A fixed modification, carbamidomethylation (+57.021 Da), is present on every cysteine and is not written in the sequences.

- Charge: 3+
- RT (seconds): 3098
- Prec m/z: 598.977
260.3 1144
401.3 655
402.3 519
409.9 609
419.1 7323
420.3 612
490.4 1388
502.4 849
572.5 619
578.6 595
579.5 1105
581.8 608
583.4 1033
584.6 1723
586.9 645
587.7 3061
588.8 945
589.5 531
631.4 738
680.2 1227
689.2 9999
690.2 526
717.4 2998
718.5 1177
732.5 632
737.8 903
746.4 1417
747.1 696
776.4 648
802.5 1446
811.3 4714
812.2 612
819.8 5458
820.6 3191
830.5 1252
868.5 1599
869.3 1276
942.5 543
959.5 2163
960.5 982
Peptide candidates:
- RFDAINLESTETSRR - 99%
PTMs: none | Elemental formula: C74H123N25O27 | Bonds covered: 8 of 14 | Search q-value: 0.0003 | Protein match: Fructose-bisphosphate aldolase (E0H31_32060, A0A8G2IRW9) | Location: 32-46 | Species: Rhizobium leguminosarum | Order taken from the database: D3-A4, I5-N6, S9-E11, T12-R14
Labelled peaks:
y4^2 260.3
y7-H2O^2 409.9
y7^2 419.1
b4 490.4
y5-NH3 631.4
y12^2 or b12^2 689.2
b6 717.4
b6 isotope 718.5
y13-NH3^2 or y13-H2O^2 737.8
y13^2 746.4
b14^2 811.3
y14^2 819.8
b7 830.5
b8-NH3 942.5
b8 959.5
b8 isotope 960.5

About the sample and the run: Enzymatic digestion was performed using trypsin. Tandem mass spectra were obtained on LTQ Orbitrap by means of CID fragmentation. Fragment m/z values are accurate only to about 0.5.